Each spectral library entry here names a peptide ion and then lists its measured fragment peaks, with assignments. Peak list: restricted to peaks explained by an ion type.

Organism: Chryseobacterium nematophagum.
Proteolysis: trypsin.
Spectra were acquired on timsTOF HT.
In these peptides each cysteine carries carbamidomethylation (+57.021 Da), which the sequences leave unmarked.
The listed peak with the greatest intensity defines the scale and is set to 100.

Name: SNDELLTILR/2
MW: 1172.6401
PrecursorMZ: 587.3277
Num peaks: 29
202.08 1 b2
288.21 3 y2
300.08 7 b3-NH3
317.11 9 b3
358.16 3 internal DEL
401.29 12 y3
418.16 2 a4
428.14 3 b4-H2O
429.13 7 b4-NH3
446.15 13 b4
484.33 2 y4-H2O
485.31 2 y4-NH3
502.34 52 y4
531.25 3 a5
541.23 3 b5-H2O
542.21 4 b5-NH3
559.24 9 b5
597.41 3 y5-H2O
615.42 100 y5
654.31 2 b6-H2O
655.29 2 b6-NH3
672.32 3 b6
710.49 2 y6-H2O
728.50 78 y6
755.36 2 b7-H2O
839.54 4 y7-H2O
857.55 37 y7
954.56 4 y8-H2O
972.57 54 y8
Match confidence: 0.99

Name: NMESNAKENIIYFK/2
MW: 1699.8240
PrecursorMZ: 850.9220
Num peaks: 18
294.18 18 y2
375.13 26 b3
457.25 42 y3
570.33 28 y4
611.84 12 y10-NH3²⁺
620.34 19 y10²⁺
622.80 24 b11²⁺
647.24 30 b6
663.85 12 y11²⁺
775.33 14 b7
841.91 42 prec-H2O²⁺
926.50 23 y7
1054.59 13 y8
1131.51 35 b10
1239.67 17 y10
1244.59 23 b11
1455.74 100 y12
1586.80 64 y13
Match confidence: 0.99

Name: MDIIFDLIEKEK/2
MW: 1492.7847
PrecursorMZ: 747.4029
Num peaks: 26
219.08 2 a2
247.07 10 b2
263.10 1 internal FD
332.16 2 a3
342.15 2 b3-H2O
342.20 5 internal DII
360.16 40 b3
376.19 5 internal IFD
404.25 7 y3
445.25 6 a4
471.24 2 internal DLIE
473.24 11 b4
511.28 4 y8²⁺
515.28 3 y4-H2O
533.29 20 y4
620.31 2 b5
646.38 15 y5
738.89 3 prec-NH3²⁺
759.46 19 y6
848.42 4 b7
874.49 38 y7
1021.56 80 y8
1134.64 51 y9
1247.73 3 y10
1362.75 13 y11
1493.79 100 prec
Match confidence: 0.99